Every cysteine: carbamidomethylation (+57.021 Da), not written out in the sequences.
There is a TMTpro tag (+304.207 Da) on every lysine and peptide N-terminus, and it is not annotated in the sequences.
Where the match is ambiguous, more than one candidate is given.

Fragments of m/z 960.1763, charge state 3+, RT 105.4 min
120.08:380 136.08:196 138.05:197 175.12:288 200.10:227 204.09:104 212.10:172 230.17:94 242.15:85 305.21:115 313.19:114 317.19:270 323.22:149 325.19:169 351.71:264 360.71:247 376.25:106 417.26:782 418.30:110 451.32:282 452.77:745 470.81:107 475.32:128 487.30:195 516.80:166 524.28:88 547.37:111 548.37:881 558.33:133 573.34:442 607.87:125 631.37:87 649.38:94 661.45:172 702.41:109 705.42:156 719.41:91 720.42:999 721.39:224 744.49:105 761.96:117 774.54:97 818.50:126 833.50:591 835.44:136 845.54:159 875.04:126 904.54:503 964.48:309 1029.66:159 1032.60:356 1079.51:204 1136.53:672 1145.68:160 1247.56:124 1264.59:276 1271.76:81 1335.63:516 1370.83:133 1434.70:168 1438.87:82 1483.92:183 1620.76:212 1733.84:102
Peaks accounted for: y1 at 175.12 | y3 at 317.19 | y5 at 487.30 | y6 at 558.33 | y7 at 721.39 | y8 at 835.44 | y9 at 964.48 | y10 at 1079.51 | y11 at 1136.53 | y12 at 1264.59 | y13 at 1335.63 | y14 at 1434.70 | y16 at 1620.76 | y17 at 1733.84 | b1 at 376.25 | b2 at 475.32 | b4 at 649.38 | b5 at 720.42 | b6 at 833.50 | b7 at 904.54 | b8 at 1032.60 | b9 at 1145.68 | y12-NH3 at 1247.56 | b4-H2O at 631.37 | b5-H2O at 702.41 | int(AQ) at 200.10 | int(QL) at 242.15 | int(IAQ) at 313.19 | Y immonium at 136.08 | whole tag at 305.21
First choice: AVSSAIAQLLGEVAQGN[Deamidated]ENYAGIAAR
Confidence: near certain, 99%
Runners-up: none
Mods: deamidation on N17 | Error: -3.0 ppm | Bond coverage: 21 of 25 | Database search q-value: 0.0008 | Protein: Talin-1 (TLN1, Q9Y490) | Location: 1097-1122 | Precursor neutral mass: 2877.507 Da

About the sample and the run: The sample was obtained from Homo sapiens. enzyme=trypsin. The fragmentation method was HCD, and the measurements were made on Orbitrap Exploris 480.